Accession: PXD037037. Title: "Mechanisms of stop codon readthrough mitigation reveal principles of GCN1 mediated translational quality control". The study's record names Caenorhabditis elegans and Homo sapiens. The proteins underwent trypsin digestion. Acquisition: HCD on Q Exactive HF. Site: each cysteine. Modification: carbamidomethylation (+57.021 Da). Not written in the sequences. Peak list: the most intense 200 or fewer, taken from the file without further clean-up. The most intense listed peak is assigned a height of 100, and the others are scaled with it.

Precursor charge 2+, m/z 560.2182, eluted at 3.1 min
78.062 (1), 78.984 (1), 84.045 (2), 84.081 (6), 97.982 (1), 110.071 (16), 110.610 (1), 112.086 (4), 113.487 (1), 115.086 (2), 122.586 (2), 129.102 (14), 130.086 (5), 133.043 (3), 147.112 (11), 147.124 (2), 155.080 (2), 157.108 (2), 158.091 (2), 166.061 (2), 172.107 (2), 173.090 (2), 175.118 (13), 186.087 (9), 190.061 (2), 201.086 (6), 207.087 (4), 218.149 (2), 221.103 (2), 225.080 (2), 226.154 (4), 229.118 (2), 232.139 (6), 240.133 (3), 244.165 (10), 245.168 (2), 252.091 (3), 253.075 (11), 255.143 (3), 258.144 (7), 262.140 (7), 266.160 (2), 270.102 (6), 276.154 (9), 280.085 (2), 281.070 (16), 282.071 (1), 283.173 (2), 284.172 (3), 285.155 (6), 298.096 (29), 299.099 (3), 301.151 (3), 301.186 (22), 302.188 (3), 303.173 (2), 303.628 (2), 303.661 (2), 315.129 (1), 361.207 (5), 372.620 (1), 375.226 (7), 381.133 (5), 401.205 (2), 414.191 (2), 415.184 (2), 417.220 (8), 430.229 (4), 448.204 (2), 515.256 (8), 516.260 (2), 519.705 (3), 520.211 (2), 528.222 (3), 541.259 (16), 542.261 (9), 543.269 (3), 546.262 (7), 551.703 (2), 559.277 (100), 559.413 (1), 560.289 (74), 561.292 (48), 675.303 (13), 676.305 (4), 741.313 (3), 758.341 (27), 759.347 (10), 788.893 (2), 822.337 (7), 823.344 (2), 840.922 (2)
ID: CHM(+15.99)EENQR
ID confidence: almost certain, 99%
Could also be: none
PTMs: oxidation on M3 | Calculated monoisotopic mass: 1118.4233 Da | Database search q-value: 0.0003
Ion assignments:
mz,ion
175.118,y1+
303.173,y2+
417.220,y3+
546.262,y4+
675.303,y5+
822.337,y6+
298.096,b2+
157.108,y1-H2O+
158.091,y1-NH3+
758.341,y6-CH4SO+
280.085,b2-H2O+
381.133,b3-CH4SO+
133.043,a1+
270.102,a2+
528.222,p-CH4SO++
551.703,p-NH3++
84.045,Imm-E-H2O
110.071,Imm-H
112.086,Imm-R-NH3
299.099,b2+ isotope
676.305,y5+ isotope
759.347,y6-CH4SO+ isotope
823.344,y6+ isotope